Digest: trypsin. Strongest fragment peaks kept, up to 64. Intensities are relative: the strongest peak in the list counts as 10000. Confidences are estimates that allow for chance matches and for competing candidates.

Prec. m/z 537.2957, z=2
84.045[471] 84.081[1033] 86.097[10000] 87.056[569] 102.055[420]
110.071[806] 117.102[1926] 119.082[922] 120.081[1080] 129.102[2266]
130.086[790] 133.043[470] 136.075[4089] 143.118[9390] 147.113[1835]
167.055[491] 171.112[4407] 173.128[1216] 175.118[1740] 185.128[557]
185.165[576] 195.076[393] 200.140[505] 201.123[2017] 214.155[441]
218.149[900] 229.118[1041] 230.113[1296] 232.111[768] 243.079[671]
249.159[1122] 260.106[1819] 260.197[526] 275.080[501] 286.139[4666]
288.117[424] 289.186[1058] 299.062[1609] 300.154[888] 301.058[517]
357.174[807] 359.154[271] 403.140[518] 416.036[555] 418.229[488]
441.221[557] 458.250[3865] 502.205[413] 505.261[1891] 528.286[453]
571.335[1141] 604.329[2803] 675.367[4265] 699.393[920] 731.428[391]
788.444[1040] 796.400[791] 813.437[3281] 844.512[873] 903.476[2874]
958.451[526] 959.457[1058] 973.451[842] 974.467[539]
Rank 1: GIDLAVSEAAK (confidence 0.99)
Elemental formula: C46H80N12O17 | Theoretical neutral mass: 1072.5764 Da | Error: +0.4 ppm | Intensity explained: 58% | Stretches of unproven order: G1-I2
Ion assignments:
84.045[471] [E-H2O immonium] 84.081[1033] [K-NH3 immonium] 86.097[10000] [L/I immonium] 87.056[569] [n/a] 102.055[420] [E immonium]
110.071[806] [n/a] 117.102[1926] [n/a] 119.082[922] [n/a] 120.081[1080] [n/a] 129.102[2266] [y1-H2O]
130.086[790] [y1-NH3] 133.043[470] [n/a] 136.075[4089] [n/a] 143.118[9390] [a2] 147.113[1835] [y1]
167.055[491] [n/a] 171.112[4407] [b2] 173.128[1216] [n/a] 175.118[1740] [n/a] 185.128[557] [internal LA]
185.165[576] [n/a] 195.076[393] [n/a] 200.140[505] [y2-H2O] 201.123[2017] [y2-NH3] 214.155[441] [n/a]
218.149[900] [y2] 229.118[1041] [internal ID] 230.113[1296] [n/a] 232.111[768] [n/a] 243.079[671] [n/a]
249.159[1122] [n/a] 260.106[1819] [n/a] 260.197[526] [n/a] 275.080[501] [n/a] 286.139[4666] [b3]
288.117[424] [internal SEA] 289.186[1058] [y3] 299.062[1609] [n/a] 300.154[888] [internal DLA] 301.058[517] [n/a]
357.174[807] [n/a] 359.154[271] [internal SEAA] 403.140[518] [n/a] 416.036[555] [n/a] 418.229[488] [y4]
441.221[557] [n/a] 458.250[3865] [n/a] 502.205[413] [n/a] 505.261[1891] [y5] 528.286[453] [parent-H2O 2+]
571.335[1141] [n/a] 604.329[2803] [y6] 675.367[4265] [y7] 699.393[920] [n/a] 731.428[391] [n/a]
788.444[1040] [y8] 796.400[791] [n/a] 813.437[3281] [n/a] 844.512[873] [n/a] 903.476[2874] [y9]
958.451[526] [n/a] 959.457[1058] [n/a] 973.451[842] [n/a] 974.467[539] [n/a]